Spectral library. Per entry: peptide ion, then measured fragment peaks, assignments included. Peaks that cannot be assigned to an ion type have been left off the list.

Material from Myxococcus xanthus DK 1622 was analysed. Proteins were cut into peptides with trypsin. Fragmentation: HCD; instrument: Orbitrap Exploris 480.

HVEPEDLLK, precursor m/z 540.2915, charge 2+
260.197 358 "y2"
342.130 120 "int. PED"
348.168 508 "b3-H2O"
366.177 311 "b3"
373.281 276 "y3"
488.309 139 "y4"
531.282 242 "prec-H2O(2+)"
531.774 161 "prec-NH3(2+)"
568.300 69 "int. PEDLL"
592.271 78 "b5"
707.300 637 "b6"
714.398 680 "y6"
792.384 156 "a7"
820.387 691 "b7"
825.434 391 "y7-H2O"
843.446 1000 "y7"
905.473 130 "a8"
933.473 331 "b8"
942.516 570 "y8"
ID confidence: very strong

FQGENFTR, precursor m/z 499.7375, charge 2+
259.108 90 "b2-NH3"
259.141 66 "y2-NH3"
276.134 133 "b2"
276.168 148 "y2"
333.154 25 "b3"
417.201 125 "y7-H2O(2+)"
423.236 36 "y3"
426.201 24 "y7(2+)"
520.258 24 "y4-NH3"
537.278 107 "y4"
666.320 46 "y5"
723.342 1000 "y6"
834.374 199 "y7-NH3"
851.398 98 "y7"
ID confidence: very strong

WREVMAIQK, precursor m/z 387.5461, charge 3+
258.145 629 "y2-NH3"
275.171 532 "y2"
313.188 134 "int. AIQ"
326.163 131 "b2-NH3"
381.871 557 "prec-NH3(3+)"
444.237 197 "a3"
459.293 865 "y4"
472.230 563 "b3"
543.305 389 "a4"
571.298 1000 "b4"
590.335 307 "y5"
773.378 128 "b6"
ID confidence: very strong

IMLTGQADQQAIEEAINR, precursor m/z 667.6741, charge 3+
257.125 54 "int. QQ"
259.093 30 "int. EE"
272.134 53 "y2-NH3"
287.136 37 "int. TGQ"
289.161 146 "y2"
315.130 62 "int. QAD"
358.219 96 "b3"
372.154 34 "int. DQQ"
402.247 163 "y3"
422.730 50 "y7(2+)"
443.192 57 "int. QADQ"
459.263 111 "b4"
473.282 256 "y4"
513.270 40 "y9-H2O(2+)"
577.305 30 "y10-H2O(2+)"
584.316 30 "y5-H2O"
602.326 415 "y5"
627.321 41 "b6-NH3"
644.345 128 "b6"
713.355 70 "y6-H2O"
714.345 68 "y6-NH3"
715.376 81 "b7"
731.368 1000 "y6"
830.412 89 "b8"
844.453 579 "y7"
915.489 391 "y8"
958.458 72 "b9"
1026.515 52 "y9-NH3"
1043.547 111 "y9"
1086.531 71 "b10"
1139.557 30 "b11-H2O"
1140.534 49 "b11-NH3"
1157.560 122 "b11"
1171.611 31 "y10"
1286.641 33 "y11"
ID confidence: very strong